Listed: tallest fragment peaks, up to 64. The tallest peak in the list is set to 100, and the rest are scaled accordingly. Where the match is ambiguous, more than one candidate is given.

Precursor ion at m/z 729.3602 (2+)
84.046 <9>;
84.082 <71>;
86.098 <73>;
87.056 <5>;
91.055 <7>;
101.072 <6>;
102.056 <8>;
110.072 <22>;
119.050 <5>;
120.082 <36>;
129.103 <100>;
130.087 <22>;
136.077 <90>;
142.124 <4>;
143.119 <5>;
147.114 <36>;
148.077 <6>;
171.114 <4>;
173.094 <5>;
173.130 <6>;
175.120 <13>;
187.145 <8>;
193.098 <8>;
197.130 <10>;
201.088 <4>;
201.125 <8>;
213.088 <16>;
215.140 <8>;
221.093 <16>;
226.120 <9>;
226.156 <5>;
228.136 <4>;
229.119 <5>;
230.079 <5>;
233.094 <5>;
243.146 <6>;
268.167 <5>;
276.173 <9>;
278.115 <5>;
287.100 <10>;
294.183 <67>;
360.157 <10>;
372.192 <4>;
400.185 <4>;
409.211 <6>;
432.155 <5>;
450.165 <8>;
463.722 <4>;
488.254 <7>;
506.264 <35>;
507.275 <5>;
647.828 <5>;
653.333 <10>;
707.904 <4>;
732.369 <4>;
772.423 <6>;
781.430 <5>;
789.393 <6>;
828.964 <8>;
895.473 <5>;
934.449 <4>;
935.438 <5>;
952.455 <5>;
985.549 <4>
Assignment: YGGGDLNKFPDFK
Conf.: 99%
Alternative assignments: none in contention
Modifications: none
Elemental formula: C68H96N16O20
Precursor error: +4.9 ppm
Share of listed intensity explained: 78%
Backbone bonds with an ion: 11 of 12
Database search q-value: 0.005
Order not shown by the fragments: G4-D5
Ion assignments:
84.08 → immonium K-NH3
86.10 → immonium L/I
87.06 → immonium N
120.08 → immonium F
129.10 → y1-H2O
130.09 → y1-NH3
136.08 → immonium Y
147.11 → y1
193.10 → a2
201.13 → internal-DL-CO
213.09 → internal-PD
221.09 → b2
228.14 → internal-LN
229.12 → internal-DL
230.08 → internal-GGD
243.15 → internal-NK
276.17 → y2-H2O
278.12 → b3
287.10 → internal-GGGD
294.18 → y2
360.16 → internal-FPD
400.19 → internal-GDLN
409.21 → y3
432.16 → b5-H2O
450.17 → b5
488.25 → y4-H2O
506.26 → y4
647.83 → y12 2+
653.33 → y5
781.43 → y6
895.47 → y7
934.45 → b9-H2O
935.44 → b9-NH3
952.46 → b9

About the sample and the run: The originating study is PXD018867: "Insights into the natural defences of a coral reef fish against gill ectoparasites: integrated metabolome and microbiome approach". Freeze-dried gill mucus extracted with 2 M acetic acid, sonicated, C18 SPE (10/60/80% MeCN); nanoLC (Ultimate 3000, C18 PepMap) coupled to Q Exactive Orbitrap MS/MS for peptide sequencing. The digest was prepared with trypsin. The instrument was Q Exactive, and the fragmentation method was HCD.